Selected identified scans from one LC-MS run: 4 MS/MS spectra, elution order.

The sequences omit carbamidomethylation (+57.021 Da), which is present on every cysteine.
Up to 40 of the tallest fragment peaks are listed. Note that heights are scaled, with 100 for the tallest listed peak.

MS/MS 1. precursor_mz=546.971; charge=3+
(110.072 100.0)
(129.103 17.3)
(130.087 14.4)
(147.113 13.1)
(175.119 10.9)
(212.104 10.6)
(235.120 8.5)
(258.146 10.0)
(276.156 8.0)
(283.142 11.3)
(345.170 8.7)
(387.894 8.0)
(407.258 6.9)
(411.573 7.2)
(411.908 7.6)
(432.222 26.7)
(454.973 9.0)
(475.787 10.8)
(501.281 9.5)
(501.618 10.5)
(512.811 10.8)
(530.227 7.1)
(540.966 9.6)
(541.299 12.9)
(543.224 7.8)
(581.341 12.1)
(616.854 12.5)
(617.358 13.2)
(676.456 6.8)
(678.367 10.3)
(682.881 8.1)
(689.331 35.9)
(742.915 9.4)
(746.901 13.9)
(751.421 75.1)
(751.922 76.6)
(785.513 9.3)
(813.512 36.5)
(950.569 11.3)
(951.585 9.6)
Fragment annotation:
147.113  y1 +K
276.156  y2 +E
689.331  y6
345.170  y6^2
751.421  y13^2
501.281  y13^3
235.120  b2 +HP
813.512  b7
407.258  b7^2
950.569  b8 +H
475.787  b8^2
581.341  b10^2 +PN
616.854  b11^2 +A
746.901  b13^2 +ME
129.103  y1-H2O
130.087  y1-NH3
258.146  y2-H2O
742.915  y13-NH3^2
785.513  a7
540.966  precursor-H2O^3
541.299  precursor-NH3^3
212.104  internal PN
283.142  internal PNA
543.224  internal PNAME
676.456  internal PVRPII
110.072  imm H
501.618  y13^3 iso1
617.358  b11^2 iso1
751.922  y13^2 iso1
Proposed sequence: HPVRPIIHPNAMEK [99%]
Theoretical neutral mass: 1637.8824 Da | Intensity explained: 83% | Protein match: Mitogen-activated protein kinase kinase kinase 13 (MAP3K13, O43283) | Neutral mass: 1637.891 Da | Order taken from the database: V3-I7, P9-N10

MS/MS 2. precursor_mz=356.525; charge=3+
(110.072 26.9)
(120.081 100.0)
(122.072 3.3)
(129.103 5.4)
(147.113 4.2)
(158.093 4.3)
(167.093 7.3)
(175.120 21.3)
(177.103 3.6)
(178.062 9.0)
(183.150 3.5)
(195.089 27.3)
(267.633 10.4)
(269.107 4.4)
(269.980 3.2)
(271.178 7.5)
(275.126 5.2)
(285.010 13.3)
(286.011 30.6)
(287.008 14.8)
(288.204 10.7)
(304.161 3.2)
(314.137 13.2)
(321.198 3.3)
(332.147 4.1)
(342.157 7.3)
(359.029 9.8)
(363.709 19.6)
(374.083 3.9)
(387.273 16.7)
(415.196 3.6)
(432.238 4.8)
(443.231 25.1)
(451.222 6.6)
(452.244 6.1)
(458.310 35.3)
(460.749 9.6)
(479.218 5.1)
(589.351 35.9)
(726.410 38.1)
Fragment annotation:
175.120  y1 +R
288.204  y2 +L
387.273  y3 +V
458.310  y4 +A
589.351  y5 +M
726.410  y6 +H
363.709  y6^2
432.238  y7^2 +H
460.749  y8^2 +G
342.157  b3 +FGH
479.218  b4 +H
158.093  y1-NH3
271.178  y2-NH3
332.147  b6-H2O^2
177.103  a2
451.222  a4
167.093  internal GH-CO
195.089  internal GH
269.107  internal HM
275.126  internal HH
110.072  imm H
120.081  imm F
Proposed sequence: FGHHMAVLR [99%]
Theoretical neutral mass: 1066.5495 Da | Intensity explained: 71% | Protein match: Kelch-like protein 34 (KLHL34, Q8N239) | Neutral mass: 1066.553 Da | Order taken from the database: none

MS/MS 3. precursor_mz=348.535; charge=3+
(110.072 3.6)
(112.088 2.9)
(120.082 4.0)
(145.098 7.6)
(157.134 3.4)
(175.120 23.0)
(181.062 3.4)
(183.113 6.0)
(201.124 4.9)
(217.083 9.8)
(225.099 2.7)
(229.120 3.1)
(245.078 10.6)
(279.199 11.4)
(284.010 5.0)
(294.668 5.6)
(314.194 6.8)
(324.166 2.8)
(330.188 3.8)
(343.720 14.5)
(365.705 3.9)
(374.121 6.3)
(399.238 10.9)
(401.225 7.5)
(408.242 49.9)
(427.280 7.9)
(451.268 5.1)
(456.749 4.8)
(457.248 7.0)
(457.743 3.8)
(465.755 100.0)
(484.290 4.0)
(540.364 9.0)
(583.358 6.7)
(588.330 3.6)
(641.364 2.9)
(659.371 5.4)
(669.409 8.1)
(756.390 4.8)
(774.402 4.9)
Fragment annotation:
175.120  y1 +R
279.199  y4^2 +LIR
343.720  y5^2 +E
408.242  y6^2 +E
465.755  y7^2 +D
229.120  b2 +LD
314.194  y2-NH3
427.280  y3-NH3
540.364  y4-NH3
669.409  y5-NH3
399.238  y6-H2O^2
456.749  y7-H2O^2
201.124  a2
217.083  internal DE-CO
245.078  internal DE
374.121  internal DEE
112.088  imm R-NH3
Proposed sequence: LDEELIRR [99%]
Theoretical neutral mass: 1042.5771 Da | Intensity explained: 73% | Protein match: Mitogen-activated protein kinase kinase kinase 13 (MAP3K13, O43283) | Neutral mass: 1042.583 Da | Order taken from the database: L5-R7

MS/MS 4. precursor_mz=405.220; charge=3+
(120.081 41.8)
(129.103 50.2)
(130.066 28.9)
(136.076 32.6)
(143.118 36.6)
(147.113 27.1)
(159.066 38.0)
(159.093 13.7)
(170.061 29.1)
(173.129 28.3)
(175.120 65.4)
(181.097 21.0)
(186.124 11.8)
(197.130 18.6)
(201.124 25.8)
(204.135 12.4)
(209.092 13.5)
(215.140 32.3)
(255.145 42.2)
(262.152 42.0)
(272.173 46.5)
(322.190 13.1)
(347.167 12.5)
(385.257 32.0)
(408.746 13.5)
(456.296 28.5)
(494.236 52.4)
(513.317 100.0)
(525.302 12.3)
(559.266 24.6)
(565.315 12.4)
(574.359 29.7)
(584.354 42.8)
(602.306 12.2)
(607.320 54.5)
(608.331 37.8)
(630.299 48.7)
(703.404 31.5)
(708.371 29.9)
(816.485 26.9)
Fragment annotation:
175.120  y1 +R
272.173  y2 +P
385.257  y3 +L
456.296  y4 +A
513.317  y5 +G
584.354  y6 +A
559.266  b4
630.299  b5 +A
255.145  y2-NH3
602.306  a5
159.093  imm W
Proposed sequence: DRWTAAGALPR [99%]
Theoretical neutral mass: 1212.6364 Da | Intensity explained: 36% | Protein match: Kelch-like protein 34 (KLHL34, Q8N239) | Neutral mass: 1212.638 Da | Order taken from the database: D1-T4

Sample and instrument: Taxon: Homo sapiens. Proteolytic enzyme: trypsin. For these spectra the fragmentation method was HCD.